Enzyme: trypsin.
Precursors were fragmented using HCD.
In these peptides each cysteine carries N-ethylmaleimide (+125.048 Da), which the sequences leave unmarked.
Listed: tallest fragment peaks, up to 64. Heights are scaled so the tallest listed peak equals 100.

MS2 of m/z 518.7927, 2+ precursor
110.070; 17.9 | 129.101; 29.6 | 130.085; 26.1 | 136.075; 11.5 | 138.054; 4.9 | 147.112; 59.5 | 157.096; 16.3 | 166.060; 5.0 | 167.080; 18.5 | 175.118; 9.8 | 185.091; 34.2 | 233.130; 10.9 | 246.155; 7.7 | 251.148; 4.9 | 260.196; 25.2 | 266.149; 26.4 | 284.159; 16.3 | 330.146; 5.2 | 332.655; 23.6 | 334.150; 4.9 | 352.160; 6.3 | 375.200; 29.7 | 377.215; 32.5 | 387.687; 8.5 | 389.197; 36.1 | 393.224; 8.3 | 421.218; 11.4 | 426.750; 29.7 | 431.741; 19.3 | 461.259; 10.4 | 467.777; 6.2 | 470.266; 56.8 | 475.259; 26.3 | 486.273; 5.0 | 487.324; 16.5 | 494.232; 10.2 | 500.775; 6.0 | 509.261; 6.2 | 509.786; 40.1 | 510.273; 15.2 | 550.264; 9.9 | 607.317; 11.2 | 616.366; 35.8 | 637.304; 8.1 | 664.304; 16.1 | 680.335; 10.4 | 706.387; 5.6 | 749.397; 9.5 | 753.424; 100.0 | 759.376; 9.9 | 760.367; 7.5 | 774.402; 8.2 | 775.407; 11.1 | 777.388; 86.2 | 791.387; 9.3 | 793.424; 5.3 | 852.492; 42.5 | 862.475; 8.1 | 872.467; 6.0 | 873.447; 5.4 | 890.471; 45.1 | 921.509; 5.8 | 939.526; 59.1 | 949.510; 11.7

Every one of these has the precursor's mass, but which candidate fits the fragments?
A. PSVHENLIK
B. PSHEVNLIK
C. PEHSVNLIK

Answer: A

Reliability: confident, 99%
Peaks accounted for:
y1+ 147.112
y2+ 260.196
y4+ 487.324
y5+ 616.366
y6+ 753.424
y6++ 377.215
y7+ 852.492
y7++ 426.750
y8+ 939.526
y8++ 470.266
b2+ 185.091
b3+ 284.159
b4+ 421.218
b5+ 550.264
b6+ 664.304
b6++ 332.655
b7+ 777.388
b7++ 389.197
b8+ 890.471
y1-H2O+ 129.101
y1-NH3+ 130.085
y8-H2O+ 921.509
y8-H2O++ 461.259
b2-H2O+ 167.080
b3-H2O+ 266.149
b7-H2O+ 759.376
b7-NH3+ 760.367
b8-H2O+ 872.467
b8-NH3+ 873.447
a2+ 157.096
a4+ 393.224
a7+ 749.397
a8+ 862.475
precursor-H2O++ 509.786
internal-HENL 494.232
Imm-H 110.070